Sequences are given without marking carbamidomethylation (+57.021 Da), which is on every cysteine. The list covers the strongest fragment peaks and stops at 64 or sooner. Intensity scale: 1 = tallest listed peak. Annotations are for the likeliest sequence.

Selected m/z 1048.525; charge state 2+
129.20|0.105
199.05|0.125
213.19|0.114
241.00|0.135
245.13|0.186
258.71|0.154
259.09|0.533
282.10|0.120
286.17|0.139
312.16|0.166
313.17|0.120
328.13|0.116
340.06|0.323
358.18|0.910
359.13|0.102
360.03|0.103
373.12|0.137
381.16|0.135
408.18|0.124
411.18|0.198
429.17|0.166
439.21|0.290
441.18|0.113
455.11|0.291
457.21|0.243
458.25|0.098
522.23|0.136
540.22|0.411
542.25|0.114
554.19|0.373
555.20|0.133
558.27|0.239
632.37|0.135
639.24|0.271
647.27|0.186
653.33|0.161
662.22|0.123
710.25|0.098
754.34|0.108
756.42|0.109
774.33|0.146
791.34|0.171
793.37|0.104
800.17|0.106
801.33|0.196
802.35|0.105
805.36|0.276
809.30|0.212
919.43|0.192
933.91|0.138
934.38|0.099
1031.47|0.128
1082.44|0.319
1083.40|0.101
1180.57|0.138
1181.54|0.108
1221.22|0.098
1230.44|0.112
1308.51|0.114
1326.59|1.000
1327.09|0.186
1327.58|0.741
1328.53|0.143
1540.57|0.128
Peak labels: y5 = 647.27, y7 +GT = 805.36, y8 +N = 919.43, y9 +Y = 1082.44, y11 +PF = 1326.59, b2 +EE = 259.09, b3 +V = 358.18, b4 +V = 457.21, b2-H2O = 241.00, b3-H2O = 340.06, b4-H2O = 439.21, b6-H2O = 639.24, a4 = 429.17, b3 M+1 = 359.13, b4 M+1 = 458.25, y9 M+1 = 1083.40
Candidate peptides:
1. EEVVVTIPFYNGTELEEK - firm, 99%
Modified residues: none
Elemental formula: C95H146N20O33
Theoretical neutral mass: 2095.0361 Da
Bond coverage: 8 of 17
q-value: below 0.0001
From protein: DUF3153 domain-containing protein (Tery_1147, Q116R5)
Organism: Trichodesmium erythraeum
Measured neutral mass: 2095.035 Da

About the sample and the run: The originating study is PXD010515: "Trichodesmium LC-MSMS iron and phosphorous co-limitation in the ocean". This sample is of Trichodesmium erythraeum IMS101 origin. Experimental condition: strain: IMS101. Proteins were subjected to digestion with trypsin. Instrument used: Orbitrap Fusion. Fragments were measured at unit resolution, so match them within 0.5 m/z.